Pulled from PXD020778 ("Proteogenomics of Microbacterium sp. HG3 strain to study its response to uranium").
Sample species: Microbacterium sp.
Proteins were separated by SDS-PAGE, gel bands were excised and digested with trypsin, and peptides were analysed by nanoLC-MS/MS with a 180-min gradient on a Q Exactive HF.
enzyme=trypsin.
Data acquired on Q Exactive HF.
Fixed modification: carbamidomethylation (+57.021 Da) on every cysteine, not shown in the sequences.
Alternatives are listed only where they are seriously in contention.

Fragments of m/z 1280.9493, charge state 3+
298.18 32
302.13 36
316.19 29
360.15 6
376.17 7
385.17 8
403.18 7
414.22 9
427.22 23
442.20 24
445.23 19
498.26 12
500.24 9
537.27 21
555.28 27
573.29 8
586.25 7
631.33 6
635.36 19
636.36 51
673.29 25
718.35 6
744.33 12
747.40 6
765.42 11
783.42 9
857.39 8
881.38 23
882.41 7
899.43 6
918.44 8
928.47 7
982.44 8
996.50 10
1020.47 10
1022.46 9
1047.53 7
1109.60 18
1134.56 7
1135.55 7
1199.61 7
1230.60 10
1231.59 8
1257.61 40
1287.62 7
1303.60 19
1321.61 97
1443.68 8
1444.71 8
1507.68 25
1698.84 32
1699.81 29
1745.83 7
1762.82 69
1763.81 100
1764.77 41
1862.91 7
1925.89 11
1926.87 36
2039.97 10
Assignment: TLTEAGPLYTGLAQGDVDIYPSAWPELTHASYM[Oxidation]EK (0.90)
Modifications: oxidation on M33; Formula: C173H258N40O57S; Monoisotopic mass: 3839.8240 Da; Bond coverage: 14 of 34; Residues the ladder does not order: T1-T3, A5-G6, P7-L8, Y9-T10, G11-I19, P21-A23, P25-L27, Y32-K35
Peak identities: b3-H2O 298.18 | internal-TEA 302.13 | b3 316.19 | b4-H2O 427.22 | b4 445.23 | b5-H2O 498.26 | b6-H2O 555.28 | b6 573.29 | y4 586.25 | y5 673.29 | y6 744.33 | b8-H2O 765.42 | b8 783.42 | y7 881.38 | b9-H2O 928.47 | y8 982.44 | b10 1047.53 | b12-H2O 1199.61 | y11-CH4SO 1257.61 | y11-H2O 1303.60 | y11 1321.61 | y12-CH4SO 1443.68 | y12 1507.68 | y15 1762.82 | y16 1925.89